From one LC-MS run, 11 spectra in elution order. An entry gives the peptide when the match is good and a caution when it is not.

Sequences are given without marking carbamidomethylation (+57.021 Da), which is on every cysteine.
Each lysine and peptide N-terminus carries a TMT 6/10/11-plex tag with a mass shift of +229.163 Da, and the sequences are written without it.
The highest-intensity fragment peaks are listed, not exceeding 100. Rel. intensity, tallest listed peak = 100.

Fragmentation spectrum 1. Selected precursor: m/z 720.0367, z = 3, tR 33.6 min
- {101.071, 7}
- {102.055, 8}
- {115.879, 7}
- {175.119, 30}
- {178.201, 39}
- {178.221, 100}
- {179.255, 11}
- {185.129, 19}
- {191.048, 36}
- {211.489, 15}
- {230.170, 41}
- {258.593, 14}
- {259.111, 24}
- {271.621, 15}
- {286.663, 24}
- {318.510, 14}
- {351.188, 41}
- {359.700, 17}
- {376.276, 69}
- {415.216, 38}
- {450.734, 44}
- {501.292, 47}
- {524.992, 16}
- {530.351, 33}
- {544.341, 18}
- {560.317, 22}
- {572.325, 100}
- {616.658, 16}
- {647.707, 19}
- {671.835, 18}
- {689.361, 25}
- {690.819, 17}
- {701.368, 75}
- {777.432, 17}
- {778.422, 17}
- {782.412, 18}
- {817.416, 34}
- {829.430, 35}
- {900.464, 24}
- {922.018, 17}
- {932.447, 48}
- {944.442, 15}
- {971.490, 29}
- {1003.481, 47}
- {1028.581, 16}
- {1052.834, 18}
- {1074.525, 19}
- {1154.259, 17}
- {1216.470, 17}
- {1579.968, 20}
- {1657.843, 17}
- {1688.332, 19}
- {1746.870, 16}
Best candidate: AEAAEQAALAAN[+0.9840]QESNIAR 0.98
Molecular formula: C86[13C]4H149N26[15N]O34
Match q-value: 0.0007
Peak identities: Imm-Q (101.071) | Imm-E (102.055) | y1 (175.119) | whole tag (230.170) | b3 (501.292) | y5 (560.317) | b4 (572.325) | y6 (689.361) | b5 (701.368) | y7 (817.416) | b6 (829.430) | b7 (900.464) | y8 (932.447) | b8 (971.490) | y9 (1003.481) | y10 (1074.525) | y16 (1657.843)

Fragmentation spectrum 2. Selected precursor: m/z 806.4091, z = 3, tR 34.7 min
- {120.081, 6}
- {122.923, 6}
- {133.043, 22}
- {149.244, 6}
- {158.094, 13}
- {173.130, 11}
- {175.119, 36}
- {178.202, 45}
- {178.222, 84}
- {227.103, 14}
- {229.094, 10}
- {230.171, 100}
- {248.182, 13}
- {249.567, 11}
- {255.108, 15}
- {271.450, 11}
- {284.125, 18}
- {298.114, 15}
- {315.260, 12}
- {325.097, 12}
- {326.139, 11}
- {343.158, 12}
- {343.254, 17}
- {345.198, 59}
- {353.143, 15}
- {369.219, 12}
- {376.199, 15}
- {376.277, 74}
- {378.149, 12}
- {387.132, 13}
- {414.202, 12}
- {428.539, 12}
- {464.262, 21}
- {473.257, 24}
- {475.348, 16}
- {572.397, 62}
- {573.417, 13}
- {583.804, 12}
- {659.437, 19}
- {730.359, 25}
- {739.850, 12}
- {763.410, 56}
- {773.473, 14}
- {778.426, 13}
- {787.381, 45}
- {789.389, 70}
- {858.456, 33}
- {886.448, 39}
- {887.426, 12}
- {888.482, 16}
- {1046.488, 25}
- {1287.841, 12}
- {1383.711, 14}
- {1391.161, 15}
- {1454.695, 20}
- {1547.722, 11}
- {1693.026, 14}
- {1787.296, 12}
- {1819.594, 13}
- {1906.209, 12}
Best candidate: N[+0.9840]QQEGVCPEGSIDNSPVK 0.99
Molecular formula: C95[13C]8H167N25[15N]2O37S
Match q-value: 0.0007
Peak identities: Imm-C(cam) (133.043) | whole tag (230.171) | int PEG (284.125) | b1 (345.198) | y1 (376.277) | int CPE (387.132) | int QEGV (414.202) | b2 (473.257) | y2 (475.348) | y3 (572.397) | y4 (659.437) | b4 (730.359) | y5 (773.473) | b5 (787.381) | a6 (858.456) | b6 (886.448) | b7 (1046.488)

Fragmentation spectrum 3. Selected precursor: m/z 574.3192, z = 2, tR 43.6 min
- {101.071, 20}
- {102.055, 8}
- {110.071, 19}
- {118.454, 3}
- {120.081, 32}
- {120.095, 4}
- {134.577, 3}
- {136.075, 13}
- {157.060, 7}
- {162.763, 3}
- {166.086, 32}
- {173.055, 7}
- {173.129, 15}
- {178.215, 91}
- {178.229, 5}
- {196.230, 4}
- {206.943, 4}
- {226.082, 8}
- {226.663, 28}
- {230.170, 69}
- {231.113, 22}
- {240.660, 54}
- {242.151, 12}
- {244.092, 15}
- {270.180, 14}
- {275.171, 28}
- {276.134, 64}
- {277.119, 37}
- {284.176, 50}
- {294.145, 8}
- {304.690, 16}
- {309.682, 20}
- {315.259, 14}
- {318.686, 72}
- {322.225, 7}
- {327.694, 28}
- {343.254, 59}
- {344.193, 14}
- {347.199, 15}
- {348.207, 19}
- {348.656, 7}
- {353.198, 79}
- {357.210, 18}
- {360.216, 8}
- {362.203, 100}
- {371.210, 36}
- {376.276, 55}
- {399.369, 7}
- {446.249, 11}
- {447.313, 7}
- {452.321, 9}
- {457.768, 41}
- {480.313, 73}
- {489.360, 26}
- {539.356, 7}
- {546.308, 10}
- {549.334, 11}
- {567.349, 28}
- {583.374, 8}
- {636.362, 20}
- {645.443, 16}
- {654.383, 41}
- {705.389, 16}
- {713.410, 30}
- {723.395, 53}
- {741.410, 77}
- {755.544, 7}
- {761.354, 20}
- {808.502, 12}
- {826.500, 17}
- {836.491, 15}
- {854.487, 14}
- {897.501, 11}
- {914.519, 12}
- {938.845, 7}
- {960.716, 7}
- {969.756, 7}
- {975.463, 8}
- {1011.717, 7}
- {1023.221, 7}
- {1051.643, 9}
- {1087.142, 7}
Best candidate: LHSSSLQF 0.99
Molecular formula: C49[13C]4H83N12[15N]O15
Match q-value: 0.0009
Peak identities: Imm-Q (101.071) | Imm-H (110.071) | Imm-F (120.081) | y1 (166.086) | whole tag (230.170) | int LQ (242.151) | y2-H2O (276.134) | y2-NH3 (277.119) | y2 (294.145) | a1 (315.259) | b4-H2O++ (318.686) | b4++ (327.694) | b1 (343.254) | b5-H2O++ (362.203) | b5++ (371.210) | a2 (452.321) | b2 (480.313) | a3 (539.356) | b3-H2O (549.334) | b3 (567.349) | b4-H2O (636.362) | b4 (654.383) | a5 (713.410) | b5-H2O (723.395) | b5 (741.410) | a6 (826.500) | b6-H2O (836.491) | b6 (854.487)

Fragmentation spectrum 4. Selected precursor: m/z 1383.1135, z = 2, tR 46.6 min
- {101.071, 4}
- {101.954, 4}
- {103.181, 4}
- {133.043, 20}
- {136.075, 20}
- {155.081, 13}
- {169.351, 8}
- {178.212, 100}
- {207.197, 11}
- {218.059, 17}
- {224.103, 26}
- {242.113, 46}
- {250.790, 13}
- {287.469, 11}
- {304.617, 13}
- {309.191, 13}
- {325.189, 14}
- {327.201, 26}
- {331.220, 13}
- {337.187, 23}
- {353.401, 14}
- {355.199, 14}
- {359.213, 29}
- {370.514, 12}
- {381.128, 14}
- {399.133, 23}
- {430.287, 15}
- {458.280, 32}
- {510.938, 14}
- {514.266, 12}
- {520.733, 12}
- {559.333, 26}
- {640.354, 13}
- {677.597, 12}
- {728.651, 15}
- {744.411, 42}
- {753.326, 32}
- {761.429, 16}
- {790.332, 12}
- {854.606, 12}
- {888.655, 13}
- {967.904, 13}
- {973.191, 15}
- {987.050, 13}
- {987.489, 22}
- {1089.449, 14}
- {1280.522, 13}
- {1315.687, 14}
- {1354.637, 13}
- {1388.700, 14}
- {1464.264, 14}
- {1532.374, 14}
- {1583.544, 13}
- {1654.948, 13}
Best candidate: EVTGQQDAQEYENYQPGSLCGY 0.80
Peak identities: Imm-Q (101.071) | Imm-C(cam) (133.043) | Imm-Y (136.075) | int PGS-H2O (224.103) | int PGS (242.113) | a1 (331.220) | int PGSL (355.199) | b1 (359.213) | y3 (399.133) | a2 (430.287) | b2 (458.280) | b3 (559.333) | b5 (744.411) | y7 (753.326) | b7 (987.489)

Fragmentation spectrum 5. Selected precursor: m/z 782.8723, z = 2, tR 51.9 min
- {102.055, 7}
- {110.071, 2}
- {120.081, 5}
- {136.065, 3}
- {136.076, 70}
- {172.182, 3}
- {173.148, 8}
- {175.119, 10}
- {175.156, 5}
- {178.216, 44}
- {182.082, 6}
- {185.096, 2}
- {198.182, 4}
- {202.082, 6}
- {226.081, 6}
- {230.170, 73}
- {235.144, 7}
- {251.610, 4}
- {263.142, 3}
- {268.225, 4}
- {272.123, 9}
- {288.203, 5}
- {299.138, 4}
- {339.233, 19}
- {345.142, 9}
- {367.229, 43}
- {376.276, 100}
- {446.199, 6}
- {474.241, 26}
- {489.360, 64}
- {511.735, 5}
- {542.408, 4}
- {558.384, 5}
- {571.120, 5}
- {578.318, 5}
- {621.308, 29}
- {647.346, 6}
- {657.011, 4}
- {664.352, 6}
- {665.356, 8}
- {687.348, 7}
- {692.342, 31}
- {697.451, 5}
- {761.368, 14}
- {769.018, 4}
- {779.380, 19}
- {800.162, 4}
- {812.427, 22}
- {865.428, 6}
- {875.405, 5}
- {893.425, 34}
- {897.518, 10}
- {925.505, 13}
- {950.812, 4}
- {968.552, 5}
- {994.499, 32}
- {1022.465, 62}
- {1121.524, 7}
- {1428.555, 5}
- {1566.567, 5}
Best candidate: EDFASNEVVYY 0.99
Molecular formula: C69[13C]4H102N13[15N]O24
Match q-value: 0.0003
Peak identities: Imm-E (102.055) | Imm-F (120.081) | Imm-Y (136.076) | y1 (182.082) | whole tag (230.170) | y2 (345.142) | b2 (474.241) | b3 (621.308) | a4 (664.352) | b4 (692.342) | b5-H2O (761.368) | b5 (779.380) | a6 (865.428) | b6-H2O (875.405) | b6 (893.425) | b7 (1022.465) | b8 (1121.524)

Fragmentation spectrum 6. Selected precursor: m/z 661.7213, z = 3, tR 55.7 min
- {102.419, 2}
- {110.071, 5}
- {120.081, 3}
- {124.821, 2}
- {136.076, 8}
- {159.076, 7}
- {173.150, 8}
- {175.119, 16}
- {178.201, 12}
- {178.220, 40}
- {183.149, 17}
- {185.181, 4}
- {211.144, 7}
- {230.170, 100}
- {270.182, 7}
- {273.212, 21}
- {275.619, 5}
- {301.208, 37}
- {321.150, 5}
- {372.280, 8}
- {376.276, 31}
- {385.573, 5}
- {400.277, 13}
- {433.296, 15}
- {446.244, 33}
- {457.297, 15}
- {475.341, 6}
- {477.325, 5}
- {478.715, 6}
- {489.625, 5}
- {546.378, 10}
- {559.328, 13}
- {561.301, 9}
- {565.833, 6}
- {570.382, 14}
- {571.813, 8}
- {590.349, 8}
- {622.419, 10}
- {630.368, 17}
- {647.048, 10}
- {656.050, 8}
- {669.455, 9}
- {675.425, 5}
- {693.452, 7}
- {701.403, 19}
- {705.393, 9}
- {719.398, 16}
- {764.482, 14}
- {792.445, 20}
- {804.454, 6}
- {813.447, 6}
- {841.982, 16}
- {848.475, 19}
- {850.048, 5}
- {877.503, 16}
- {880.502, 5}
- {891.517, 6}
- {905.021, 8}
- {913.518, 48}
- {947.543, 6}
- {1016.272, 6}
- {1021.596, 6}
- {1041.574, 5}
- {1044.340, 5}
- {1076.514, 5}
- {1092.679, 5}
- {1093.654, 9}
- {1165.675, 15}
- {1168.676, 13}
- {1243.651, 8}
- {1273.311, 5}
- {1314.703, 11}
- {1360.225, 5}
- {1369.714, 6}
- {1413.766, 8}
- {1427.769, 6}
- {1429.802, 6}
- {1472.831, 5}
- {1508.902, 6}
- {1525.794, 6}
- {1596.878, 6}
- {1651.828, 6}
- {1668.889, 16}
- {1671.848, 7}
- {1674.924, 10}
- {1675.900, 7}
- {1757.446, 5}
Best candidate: unidentified

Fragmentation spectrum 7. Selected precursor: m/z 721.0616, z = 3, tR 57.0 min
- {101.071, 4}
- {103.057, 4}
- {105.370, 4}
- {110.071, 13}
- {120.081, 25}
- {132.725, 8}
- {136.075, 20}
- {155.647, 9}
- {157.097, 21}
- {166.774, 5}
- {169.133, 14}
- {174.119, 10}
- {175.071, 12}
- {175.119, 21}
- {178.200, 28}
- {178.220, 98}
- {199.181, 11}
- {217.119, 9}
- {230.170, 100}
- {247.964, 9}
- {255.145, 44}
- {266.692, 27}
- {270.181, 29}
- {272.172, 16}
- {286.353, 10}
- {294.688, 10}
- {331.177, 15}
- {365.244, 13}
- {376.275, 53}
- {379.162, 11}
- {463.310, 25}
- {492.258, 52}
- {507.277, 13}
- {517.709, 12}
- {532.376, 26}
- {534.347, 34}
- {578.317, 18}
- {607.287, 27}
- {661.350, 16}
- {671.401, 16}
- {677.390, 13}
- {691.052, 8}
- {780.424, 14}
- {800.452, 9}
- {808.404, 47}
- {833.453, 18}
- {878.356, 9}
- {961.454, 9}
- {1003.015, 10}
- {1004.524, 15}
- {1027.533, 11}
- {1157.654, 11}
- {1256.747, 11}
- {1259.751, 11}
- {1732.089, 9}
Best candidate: YNATEPVISFYDKR 0.85
Molecular formula: C94[13C]8H155N21[15N]2O28
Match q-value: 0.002
Peak identities: Imm-F (120.081) | Imm-Y (136.075) | y1 (175.119) | whole tag (230.170) | y2++ (266.692) | b2 (507.277) | y2 (532.376) | b3 (578.317) | b4-H2O (661.350) | y9++ (677.390) | b5 (808.404) | b7 (1004.524) | y6-NH3 (1027.533) | y7 (1157.654)

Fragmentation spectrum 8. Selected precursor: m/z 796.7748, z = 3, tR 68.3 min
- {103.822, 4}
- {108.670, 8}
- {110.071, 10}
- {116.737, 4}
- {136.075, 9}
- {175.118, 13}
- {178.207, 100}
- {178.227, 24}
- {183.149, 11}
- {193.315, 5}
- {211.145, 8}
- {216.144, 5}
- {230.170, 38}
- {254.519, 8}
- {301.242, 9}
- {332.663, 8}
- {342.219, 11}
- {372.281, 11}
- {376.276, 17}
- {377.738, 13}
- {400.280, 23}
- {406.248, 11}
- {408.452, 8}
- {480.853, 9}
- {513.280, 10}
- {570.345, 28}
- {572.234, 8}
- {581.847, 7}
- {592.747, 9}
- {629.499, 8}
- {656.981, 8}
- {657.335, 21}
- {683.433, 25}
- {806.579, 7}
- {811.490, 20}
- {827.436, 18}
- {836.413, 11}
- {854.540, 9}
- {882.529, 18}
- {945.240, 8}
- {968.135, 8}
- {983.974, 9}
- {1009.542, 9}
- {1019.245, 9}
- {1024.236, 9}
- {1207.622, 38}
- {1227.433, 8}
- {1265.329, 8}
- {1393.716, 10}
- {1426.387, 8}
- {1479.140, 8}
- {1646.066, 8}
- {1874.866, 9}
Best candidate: GLP[+15.9949]GIAGALGEP[+15.9949]GPLGISGPP[+15.9949]GAR 0.35
Peak identities: y1 (175.118) | whole tag (230.170) | a2 (372.281) | b2 (400.280) | y5 (513.280) | b4 (570.345) | y7 (657.335) | b5 (683.433) | b7 (811.490) | y9 (827.436) | b8 (882.529) | y15 (1393.716)

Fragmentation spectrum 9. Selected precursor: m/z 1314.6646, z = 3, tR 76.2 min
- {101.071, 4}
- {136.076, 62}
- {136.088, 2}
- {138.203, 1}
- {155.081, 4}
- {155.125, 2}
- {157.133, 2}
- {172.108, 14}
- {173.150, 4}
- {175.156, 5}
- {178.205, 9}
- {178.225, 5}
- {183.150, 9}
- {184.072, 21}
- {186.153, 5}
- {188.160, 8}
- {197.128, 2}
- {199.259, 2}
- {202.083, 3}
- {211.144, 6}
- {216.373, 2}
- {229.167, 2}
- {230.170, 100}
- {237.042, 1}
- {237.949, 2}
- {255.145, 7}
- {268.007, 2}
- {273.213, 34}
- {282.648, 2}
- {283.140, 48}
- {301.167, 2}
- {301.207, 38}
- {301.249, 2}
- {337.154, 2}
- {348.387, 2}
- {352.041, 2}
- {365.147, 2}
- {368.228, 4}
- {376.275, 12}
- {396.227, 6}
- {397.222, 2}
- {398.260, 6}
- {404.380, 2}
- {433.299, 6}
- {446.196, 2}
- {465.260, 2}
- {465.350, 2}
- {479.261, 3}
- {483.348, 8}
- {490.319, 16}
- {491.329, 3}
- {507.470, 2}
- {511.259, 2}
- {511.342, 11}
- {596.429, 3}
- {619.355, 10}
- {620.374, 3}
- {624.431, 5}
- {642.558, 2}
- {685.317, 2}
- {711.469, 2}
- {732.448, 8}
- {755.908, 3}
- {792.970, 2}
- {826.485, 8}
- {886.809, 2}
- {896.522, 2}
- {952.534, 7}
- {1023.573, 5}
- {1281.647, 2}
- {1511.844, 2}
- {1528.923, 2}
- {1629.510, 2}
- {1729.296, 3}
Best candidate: PILSDSSCKSAYPGQITSNM[+15.9949]FCAGYLEGGK 0.40; PILSDSSCKSAYP[+15.9949]GQITSNMFCAGYLEGGK 0.20
Peak identities for the first candidate: Imm-Q (101.071) | Imm-Y (136.076) | whole tag (230.170) | int PGQ (283.140) | y1 (376.275) | int PGQI (396.227) | y2 (433.299) | y3 (490.319) | y4 (619.355) | y5 (732.448) | y7 (952.534) | y8 (1023.573)

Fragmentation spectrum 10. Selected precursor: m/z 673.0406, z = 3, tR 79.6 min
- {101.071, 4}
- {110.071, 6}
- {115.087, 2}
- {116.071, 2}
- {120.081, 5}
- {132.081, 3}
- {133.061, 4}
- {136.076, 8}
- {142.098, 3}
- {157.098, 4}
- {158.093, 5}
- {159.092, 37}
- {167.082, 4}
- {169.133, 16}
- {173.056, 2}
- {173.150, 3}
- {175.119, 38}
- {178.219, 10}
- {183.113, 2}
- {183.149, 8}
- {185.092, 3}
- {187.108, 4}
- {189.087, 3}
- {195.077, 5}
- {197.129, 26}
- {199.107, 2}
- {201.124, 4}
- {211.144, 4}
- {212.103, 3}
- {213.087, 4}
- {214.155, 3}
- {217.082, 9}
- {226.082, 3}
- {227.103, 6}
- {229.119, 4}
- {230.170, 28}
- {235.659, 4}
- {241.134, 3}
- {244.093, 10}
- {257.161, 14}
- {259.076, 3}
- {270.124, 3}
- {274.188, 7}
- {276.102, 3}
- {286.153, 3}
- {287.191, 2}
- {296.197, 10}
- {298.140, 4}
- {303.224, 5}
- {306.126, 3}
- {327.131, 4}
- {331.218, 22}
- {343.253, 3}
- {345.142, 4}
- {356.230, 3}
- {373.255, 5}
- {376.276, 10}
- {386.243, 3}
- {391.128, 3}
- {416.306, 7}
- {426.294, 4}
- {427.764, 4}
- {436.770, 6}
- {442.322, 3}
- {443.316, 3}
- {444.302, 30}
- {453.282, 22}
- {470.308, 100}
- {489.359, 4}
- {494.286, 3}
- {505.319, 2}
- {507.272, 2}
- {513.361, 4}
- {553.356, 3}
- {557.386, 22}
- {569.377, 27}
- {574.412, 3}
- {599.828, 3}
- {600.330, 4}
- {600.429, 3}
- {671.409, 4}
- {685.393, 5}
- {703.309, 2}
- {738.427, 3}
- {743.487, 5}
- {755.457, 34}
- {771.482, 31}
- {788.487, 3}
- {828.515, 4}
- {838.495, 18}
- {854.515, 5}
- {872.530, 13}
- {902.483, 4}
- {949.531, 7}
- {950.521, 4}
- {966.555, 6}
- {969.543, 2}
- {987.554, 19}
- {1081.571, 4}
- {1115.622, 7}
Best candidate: TILDVTDQM[+15.9949]WVPVVR 0.99
Molecular formula: C88[13C]4H150N21[15N]O26S
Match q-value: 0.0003
Peak identities: Imm-Q (101.071) | y1-NH3 (158.093) | Imm-W (159.092) | int VP-CO (169.133) | y1 (175.119) | int VT-H2O (183.113) | int TD-CO (189.087) | int VP (197.129) | int VT (201.124) | int TD (217.082) | int LD (229.119) | whole tag (230.170) | y4++ (235.659) | int DQ (244.093) | y2-NH3 (257.161) | y2 (274.188) | int QM[+15.9949] (276.102) | int WV (286.153) | int VPV (296.197) | a1 (303.224) | int TDQ-H2O (327.131) | b1 (331.218) | int TDQ (345.142) | y3-NH3 (356.230) | y3 (373.255) | int DQM[+15.9949] (391.128) | a2 (416.306) | b2-H2O (426.294) | b2 (444.302) | y4-NH3 (453.282) | y4 (470.308) | b3 (557.386) | y5 (569.377) | y6-NH3 (738.427) | a5 (743.487) | y6 (755.457) | b5 (771.482) | y7-CH4SO (838.495) | b6-H2O (854.515) | b6 (872.530) | y7 (902.483) | y8-CH4SO (966.555) | b7-H2O (969.543) | b7 (987.554) | b8 (1115.622)

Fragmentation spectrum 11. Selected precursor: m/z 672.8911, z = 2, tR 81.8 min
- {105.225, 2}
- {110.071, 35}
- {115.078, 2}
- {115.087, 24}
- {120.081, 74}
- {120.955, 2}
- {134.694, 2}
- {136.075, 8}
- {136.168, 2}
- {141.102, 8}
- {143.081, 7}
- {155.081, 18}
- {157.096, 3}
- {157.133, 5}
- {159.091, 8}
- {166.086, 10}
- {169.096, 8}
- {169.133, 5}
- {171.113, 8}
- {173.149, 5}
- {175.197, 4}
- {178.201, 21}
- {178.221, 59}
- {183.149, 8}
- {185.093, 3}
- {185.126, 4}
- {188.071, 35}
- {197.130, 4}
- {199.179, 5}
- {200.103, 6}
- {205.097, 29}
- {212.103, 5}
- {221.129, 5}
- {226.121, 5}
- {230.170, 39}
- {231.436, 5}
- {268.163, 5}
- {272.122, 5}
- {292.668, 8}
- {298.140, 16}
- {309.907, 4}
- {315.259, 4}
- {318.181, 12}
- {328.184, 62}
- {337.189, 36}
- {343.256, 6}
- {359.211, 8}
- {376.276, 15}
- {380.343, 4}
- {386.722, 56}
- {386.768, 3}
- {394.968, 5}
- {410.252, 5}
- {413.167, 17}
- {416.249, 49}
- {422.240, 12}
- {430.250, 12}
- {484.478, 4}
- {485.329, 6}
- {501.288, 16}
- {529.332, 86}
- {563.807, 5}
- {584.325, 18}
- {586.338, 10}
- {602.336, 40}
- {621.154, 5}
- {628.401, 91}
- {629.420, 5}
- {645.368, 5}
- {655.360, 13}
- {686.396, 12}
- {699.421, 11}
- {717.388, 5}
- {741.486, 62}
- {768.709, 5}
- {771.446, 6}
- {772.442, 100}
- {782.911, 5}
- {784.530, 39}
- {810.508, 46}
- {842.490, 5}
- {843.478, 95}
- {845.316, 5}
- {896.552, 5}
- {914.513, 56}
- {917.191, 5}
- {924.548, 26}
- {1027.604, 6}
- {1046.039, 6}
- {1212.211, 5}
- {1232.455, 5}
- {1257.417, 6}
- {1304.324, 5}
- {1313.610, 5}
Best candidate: EAATAVAALLW 0.99
Molecular formula: C60[13C]4H102N13[15N]O17
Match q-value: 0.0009
Peak identities: Imm-W (159.091) | y1 (205.097) | whole tag (230.170) | y2 (318.181) | b1 (359.211) | b2 (430.250) | b3 (501.288) | b4-H2O (584.325) | b4 (602.336) | b5-H2O (655.360) | b6 (772.442) | b7 (843.478) | b8 (914.513) | b9 (1027.604)

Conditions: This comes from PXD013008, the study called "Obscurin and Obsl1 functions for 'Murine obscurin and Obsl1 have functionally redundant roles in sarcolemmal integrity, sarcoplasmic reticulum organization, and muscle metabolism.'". The specimen is from Mus musculus. Recorded for this sample: run type: fraction series; material: tibialis anterior muscle. Protease used: trypsin. Acquisition: HCD on LTQ Orbitrap Elite.